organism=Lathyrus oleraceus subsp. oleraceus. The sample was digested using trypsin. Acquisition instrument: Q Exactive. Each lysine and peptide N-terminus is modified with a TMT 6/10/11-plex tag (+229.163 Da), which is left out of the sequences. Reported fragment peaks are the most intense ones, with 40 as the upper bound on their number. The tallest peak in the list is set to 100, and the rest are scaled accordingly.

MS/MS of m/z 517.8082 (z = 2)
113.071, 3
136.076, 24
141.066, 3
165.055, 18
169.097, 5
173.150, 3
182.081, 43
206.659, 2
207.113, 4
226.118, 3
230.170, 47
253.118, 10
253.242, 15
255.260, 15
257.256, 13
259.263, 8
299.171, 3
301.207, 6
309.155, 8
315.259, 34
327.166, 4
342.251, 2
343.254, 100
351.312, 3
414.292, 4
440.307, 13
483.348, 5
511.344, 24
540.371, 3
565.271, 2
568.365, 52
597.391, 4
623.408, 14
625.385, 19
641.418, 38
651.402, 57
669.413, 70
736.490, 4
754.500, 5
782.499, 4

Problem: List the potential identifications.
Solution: LPAGTIAY
Estimated probability: 99%

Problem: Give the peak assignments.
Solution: 343.25: b1, 669.41: b5, 651.40: b5-18, 568.37: b4, 230.17: intact tag, 182.08: y1, 641.42: a5, 315.26: a1, 511.34: b3, 136.08: immonium Y, 440.31: b2, 253.12: y2, 754.50: a6, 483.35: a3, 169.10: PA internal, 782.50: b6, 327.17: PAGT internal, 226.12: PAG internal, 540.37: a4